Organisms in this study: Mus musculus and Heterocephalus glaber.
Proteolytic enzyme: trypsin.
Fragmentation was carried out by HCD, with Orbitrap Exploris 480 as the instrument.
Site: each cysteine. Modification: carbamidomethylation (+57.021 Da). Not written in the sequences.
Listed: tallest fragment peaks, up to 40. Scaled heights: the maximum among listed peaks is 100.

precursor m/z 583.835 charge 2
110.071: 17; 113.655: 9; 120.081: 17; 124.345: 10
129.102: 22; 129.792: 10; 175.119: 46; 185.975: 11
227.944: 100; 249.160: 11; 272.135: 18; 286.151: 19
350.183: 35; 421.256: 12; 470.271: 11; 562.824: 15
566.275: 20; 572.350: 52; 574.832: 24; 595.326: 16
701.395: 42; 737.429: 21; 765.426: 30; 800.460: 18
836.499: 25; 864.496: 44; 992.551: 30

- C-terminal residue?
  Arginine (R).

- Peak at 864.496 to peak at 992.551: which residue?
  Spacing 128.055 -> glutamine (Q), residue mass 128.059.

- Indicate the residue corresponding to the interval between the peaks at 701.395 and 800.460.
  The gap is 99.065, which matches valine (V), residue mass 99.068.

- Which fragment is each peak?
  * 175.119 = y1
* 572.350 = y5
* 701.395 = y6
* 800.460 = y7
* 595.326 = b5
* 765.426 = b7
* 864.496 = b8
* 992.551 = b9
* 286.151 = y2-NH3
* 470.271 = y8-NH3++
* 350.183 = b3-NH3
* 737.429 = a7
* 836.499 = a8
* 574.832 = precursor-H2O++

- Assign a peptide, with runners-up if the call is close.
  [Gln->pyro-Glu]-QVRVEGLVQR (confident)

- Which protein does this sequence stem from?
  Pyridoxine-5'-phosphate oxidase (GW7_00444, G5BY20, Heterocephalus glaber), residues 242 to 251; it is shared, with other genes numbering 1.